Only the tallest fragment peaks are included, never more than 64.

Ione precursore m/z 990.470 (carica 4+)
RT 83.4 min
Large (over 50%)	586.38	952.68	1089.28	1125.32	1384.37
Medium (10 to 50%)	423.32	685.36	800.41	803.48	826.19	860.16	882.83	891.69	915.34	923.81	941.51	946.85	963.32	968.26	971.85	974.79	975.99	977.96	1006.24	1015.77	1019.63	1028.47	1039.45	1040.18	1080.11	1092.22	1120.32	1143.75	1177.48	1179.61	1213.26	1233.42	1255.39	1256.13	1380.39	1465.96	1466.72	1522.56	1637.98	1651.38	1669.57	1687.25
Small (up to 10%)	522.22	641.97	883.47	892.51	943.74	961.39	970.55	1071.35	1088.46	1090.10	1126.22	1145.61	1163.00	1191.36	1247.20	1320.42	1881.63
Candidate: GGLGNMESFINIFSDSLVSSGQIREEYIDDVYTM[Oxidation]R
Confidence in the match: 0.99
Modifications: oxidation on M34; Elemental formula: C171H264N44O60S2; Calculated monoisotopic mass: 3957.8401 Da; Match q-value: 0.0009; Protein match: Major ampullate spidroin 3B variant 1 (MaSp3B1, A0A8X6QY90); Position in protein: 30-64; Protein's organism: Nephila pilipes; Neutral mass: 3957.851 Da
Annotated peaks: y3 (423.32); y4 (586.38); y5 (685.36); y6 (800.41); y12(2+) (803.48); y13(2+) (860.16); b17-H2O(2+) (882.83); y7 (915.34); b18(2+) (941.51); y15(2+) (952.68); b19-H2O(2+) (975.99); b10 (1006.24); b20-H2O(2+) (1019.63); y8 (1028.47); y17(2+) (1039.45); y18-H2O(2+) (1080.11); y18(2+) (1089.28); b11 (1120.32); y19(2+) (1145.61); b23(2+) (1177.48); y9 (1191.36); b12 (1233.42); b26(2+) (1384.37); b28(2+) (1522.56); b30(2+) (1637.98); b16 (1669.57); b31(2+) (1687.25)

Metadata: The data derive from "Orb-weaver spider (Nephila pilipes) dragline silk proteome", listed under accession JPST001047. Organism: Nephila pilipes. The sample: material: dragline silk. Proteolysis was carried out with trypsin. MS instrument: LTQ Orbitrap. Low-resolution MS/MS; allow 0.5 m/z on fragment masses.